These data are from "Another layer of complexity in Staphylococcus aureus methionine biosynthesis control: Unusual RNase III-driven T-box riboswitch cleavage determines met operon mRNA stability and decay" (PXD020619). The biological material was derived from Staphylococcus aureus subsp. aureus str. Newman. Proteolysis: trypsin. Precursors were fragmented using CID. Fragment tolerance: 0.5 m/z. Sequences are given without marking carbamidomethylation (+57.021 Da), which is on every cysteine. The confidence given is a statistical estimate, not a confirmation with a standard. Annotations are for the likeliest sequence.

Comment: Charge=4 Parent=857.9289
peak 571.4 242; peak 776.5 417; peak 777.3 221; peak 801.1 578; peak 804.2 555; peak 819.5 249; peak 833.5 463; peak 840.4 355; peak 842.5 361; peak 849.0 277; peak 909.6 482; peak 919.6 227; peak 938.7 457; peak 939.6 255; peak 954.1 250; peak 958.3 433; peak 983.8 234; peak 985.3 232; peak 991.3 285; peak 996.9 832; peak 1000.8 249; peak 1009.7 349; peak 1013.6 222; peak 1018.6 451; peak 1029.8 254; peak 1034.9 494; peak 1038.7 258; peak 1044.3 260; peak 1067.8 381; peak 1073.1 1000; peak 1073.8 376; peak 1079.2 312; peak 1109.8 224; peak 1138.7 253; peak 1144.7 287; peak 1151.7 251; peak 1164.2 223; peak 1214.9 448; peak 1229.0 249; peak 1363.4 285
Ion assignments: -
Best match: no confident match
Precursor neutral mass: 3427.686 Da